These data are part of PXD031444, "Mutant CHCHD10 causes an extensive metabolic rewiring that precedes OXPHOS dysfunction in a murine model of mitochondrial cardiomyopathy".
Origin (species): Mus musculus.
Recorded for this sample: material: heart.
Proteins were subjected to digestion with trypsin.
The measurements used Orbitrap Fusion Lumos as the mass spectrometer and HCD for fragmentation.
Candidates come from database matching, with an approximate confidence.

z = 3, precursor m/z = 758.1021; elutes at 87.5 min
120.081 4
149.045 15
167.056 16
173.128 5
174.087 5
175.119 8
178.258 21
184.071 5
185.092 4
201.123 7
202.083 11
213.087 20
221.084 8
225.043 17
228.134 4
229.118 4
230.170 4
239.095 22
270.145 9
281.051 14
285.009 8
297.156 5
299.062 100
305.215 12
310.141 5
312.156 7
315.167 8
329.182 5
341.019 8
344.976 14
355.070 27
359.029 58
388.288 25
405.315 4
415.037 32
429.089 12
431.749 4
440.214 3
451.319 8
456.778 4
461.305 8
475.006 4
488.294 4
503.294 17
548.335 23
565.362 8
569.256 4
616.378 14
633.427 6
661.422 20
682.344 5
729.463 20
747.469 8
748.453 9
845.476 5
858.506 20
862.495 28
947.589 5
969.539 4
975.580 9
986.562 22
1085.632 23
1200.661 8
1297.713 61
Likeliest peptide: NSLK[+304.2071]DLPDVQELITQVR
Confidence in the match: 99%
Calculated monoisotopic mass: 2271.2759 Da
Intensity explained: 41%
Bonds covered: 13 of 16
From protein: Signal recognition particle subunit SRP68 (Srp68, Q8BMA6)
Location: 504-520
Taxon: Mus musculus
Fragment assignments: 174.09 (a2); 175.12 (y1); 184.07 (b2-H2O); 202.08 (b2); 297.16 (b3-H2O); 305.22 (cleaved tag); 312.16 (int PDV); 315.17 (b3); 329.18 (int TQV); 431.75 (b5^2); 440.21 (int PDVQ); 488.29 (b6^2); 503.29 (y4); 569.26 (int PDVQE); 616.38 (y5); 633.43 (int SLK[+304.2071]); 661.42 (int LK[+304.2071]D); 682.34 (int PDVQEL); 729.46 (y6); 747.47 (b4); 748.45 (int SLK[+304.2071]D); 845.48 (b5-NH3); 858.51 (y7); 862.50 (b5); 947.59 (a6); 969.54 (y8-NH3); 975.58 (b6); 986.56 (y8); 1085.63 (y9); 1200.66 (y10); 1297.71 (y11)